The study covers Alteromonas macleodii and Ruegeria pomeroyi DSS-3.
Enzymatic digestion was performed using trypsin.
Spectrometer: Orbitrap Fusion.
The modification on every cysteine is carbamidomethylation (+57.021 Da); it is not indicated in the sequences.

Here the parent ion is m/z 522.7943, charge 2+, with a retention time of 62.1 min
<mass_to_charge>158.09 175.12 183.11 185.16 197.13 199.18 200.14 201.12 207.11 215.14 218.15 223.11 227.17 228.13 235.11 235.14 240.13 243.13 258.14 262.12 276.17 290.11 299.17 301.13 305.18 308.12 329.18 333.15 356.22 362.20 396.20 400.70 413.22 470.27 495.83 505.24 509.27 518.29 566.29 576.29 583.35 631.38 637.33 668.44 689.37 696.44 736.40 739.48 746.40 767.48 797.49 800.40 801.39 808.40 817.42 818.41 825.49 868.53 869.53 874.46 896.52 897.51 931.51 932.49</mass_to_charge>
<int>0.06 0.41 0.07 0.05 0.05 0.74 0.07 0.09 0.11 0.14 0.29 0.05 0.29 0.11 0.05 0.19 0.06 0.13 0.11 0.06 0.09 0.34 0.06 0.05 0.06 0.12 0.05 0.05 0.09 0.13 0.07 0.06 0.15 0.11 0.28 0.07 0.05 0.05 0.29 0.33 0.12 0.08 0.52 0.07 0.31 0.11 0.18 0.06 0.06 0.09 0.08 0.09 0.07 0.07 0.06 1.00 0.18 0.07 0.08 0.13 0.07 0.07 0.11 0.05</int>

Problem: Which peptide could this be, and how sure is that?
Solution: {"LIEIYHTR": "99%"}

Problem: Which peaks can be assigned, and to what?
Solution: [(175.12, "y1"), (276.17, "y2"), (413.22, "y3"), (576.29, "y4"), (689.37, "y5"), (818.41, "y6"), (227.17, "b2"), (356.22, "b3"), (158.09, "y1-NH3"), (396.20, "y3-NH3"), (800.40, "y6-H2O"), (801.39, "y6-NH3"), (400.70, "y6-H2O(2+)"), (199.18, "a2"), (215.14, "int IE-CO"), (243.13, "int IE"), (301.13, "int YH")]
Probable co-eluting peptide: GSYVAGFGSAK, charge 2, m/z 522.26; its peaks: y2 218.15, y3 305.18, b3 308.12, y4 362.20, y5 509.27, y6 566.29, y7 637.33, y8 736.40